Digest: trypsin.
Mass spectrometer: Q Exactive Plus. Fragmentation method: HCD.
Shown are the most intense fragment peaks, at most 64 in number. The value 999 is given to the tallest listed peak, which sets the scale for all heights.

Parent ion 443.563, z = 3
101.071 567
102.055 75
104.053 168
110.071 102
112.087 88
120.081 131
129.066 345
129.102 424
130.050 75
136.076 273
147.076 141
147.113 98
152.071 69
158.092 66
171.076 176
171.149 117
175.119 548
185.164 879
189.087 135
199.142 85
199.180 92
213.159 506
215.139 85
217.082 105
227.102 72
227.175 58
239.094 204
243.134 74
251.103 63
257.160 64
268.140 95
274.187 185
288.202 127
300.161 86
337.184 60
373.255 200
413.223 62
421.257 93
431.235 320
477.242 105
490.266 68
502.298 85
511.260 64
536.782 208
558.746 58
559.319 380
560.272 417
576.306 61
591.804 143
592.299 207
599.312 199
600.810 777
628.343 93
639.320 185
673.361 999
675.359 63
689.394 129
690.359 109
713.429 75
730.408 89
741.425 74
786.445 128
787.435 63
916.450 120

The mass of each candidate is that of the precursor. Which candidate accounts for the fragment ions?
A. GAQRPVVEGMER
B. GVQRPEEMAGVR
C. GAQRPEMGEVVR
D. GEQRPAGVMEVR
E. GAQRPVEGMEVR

Select C (GAQRPEMGEVVR). Matched b and y ions stand at 6 for A, 2 for B, 12 for C, 4 for D and 7 for E.

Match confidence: confident, 99%
Fragment assignments:
m/z 101.071: a2
m/z 102.055: imm E
m/z 104.053: imm M
m/z 112.087: imm R-NH3
m/z 129.066: b2
m/z 158.092: y1-NH3
m/z 175.119: y1
m/z 257.160: y2-NH3
m/z 274.187: y2
m/z 373.255: y3
m/z 413.223: b4
m/z 502.298: y4
m/z 511.260: int QRPE
m/z 536.782: y9^2
m/z 559.319: y5
m/z 591.804: y10-H2O^2
m/z 592.299: y10-NH3^2
m/z 600.810: y10^2
m/z 639.320: b6
m/z 690.359: y6
m/z 916.450: y8